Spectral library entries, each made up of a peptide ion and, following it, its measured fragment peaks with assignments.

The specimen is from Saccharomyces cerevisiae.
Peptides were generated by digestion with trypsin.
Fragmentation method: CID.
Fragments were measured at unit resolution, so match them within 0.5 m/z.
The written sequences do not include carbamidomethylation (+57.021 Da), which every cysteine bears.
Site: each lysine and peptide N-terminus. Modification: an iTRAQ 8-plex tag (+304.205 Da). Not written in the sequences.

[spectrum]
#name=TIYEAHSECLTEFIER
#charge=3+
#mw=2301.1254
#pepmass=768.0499
 ProductMz     Height assignment
================================
    304.04          4         y2
    318.29          4
    406.19         10         b1
    407.08          5
    451.16          4
    496.22         22
    497.01          4
    501.24          4     b2-H2O
    510.02         38       b6++
    510.74         15
    519.33         24         b2
    530.67          9
    539.89          9
    544.72         12
    553.83         47       b7++
    554.88          6
    564.26         24         y4
    565.27          8     y4 13C
    604.22          4
    608.62          4
    609.34         34   b8-H2O++
    618.44         33       b8++
    626.77          5
    652.81         14
    653.79          4
    682.25         11         b3
    684.19         10
    689.22         10   b9-H2O++
    693.35         16         y5
    698.30         32       b9++
    699.45          5
    701.90         19  y11-H2O++
    709.34         11
    710.86         39      y11++
    728.61          6
    729.34          4
    737.30         21  y12-H2O++
    737.91         11
    738.71          6
    740.44          6
    741.13          6
    746.24         39      y12++
    747.01         23
    748.04          6
    750.06          4
    753.56          9
    755.01          9      b10++
    756.30         13
    759.17          4
    762.14         33 prec-H2O+++
    783.15          4
    783.86          4
    794.25         27         y6
    795.16         13     y6 13C
    796.17         12
    796.87          8
    805.87          6
    810.42          7
    811.39         77         b4
    812.41         22     b4 13C
    854.42          4         a5
    855.66          5
    860.97         25  b12-H2O++
    869.70         15
    870.52         15
    882.41        100         b5
    883.44         17     b5 13C
    907.39         23         y7
    908.52         10     y7 13C
    926.76          5
    929.84          6
    934.90          4
    943.26         12
    943.89         13      b13++
    949.20          5
   1000.14         20      b14++
   1019.35          5         b6
   1050.26          5
   1056.05          6
   1062.57         10
   1064.40         16      b15++
   1065.02         16
   1065.68          7
   1067.47         37         y8
   1068.41         19     y8 13C
   1069.26          4
   1071.58         23
   1072.66         19
   1073.54         17
   1074.19         25
   1075.13          8
   1178.54          5     y9-H2O
   1196.54         45         y9
   1197.52         18     y9 13C
   1265.70          5
   1283.51         67        y10
   1284.48         52    y10 13C
   1285.56          8
   1420.55          6        y11
   1421.58          4    y11 13C
Match confidence: high, 99%

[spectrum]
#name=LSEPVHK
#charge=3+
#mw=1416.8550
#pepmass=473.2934
 ProductMz     Height assignment
================================
    155.95          1
    230.20          1
    285.65          9
    294.02          3
    294.70        100       y2++
    295.38         10
    296.11          1
    305.17          4
    308.60          1
    334.12          1
    344.15          2
    349.28          7
    366.18          4       b4++
    383.79          3   y4-H2O++
    388.34         11
    391.93          1
    392.74         44       y4++
    416.19          1
    418.21          3         b1
    433.16          1
    450.09          2
    451.32         48         y1
    457.76          1
    461.44          2
    467.27         10 prec-H2O+++
    484.29         12       b6++
    493.29         11
    500.83          2
    505.21          3         b2
    570.32          2
    587.17          2
    588.45         34         y2
    593.30          1
    594.66          3
    606.38          2
    616.32          3     b3-H2O
    622.00          1
    623.09          5
    629.42         24
    631.20         34
    632.34         26
    634.36         63         b3
    645.02          2
    646.19          1
    687.53          3         y3
    731.46          2
    784.70          2
    802.59          5
    829.34          3
    830.41         44         b5
    831.67         10
Match confidence: high, 99%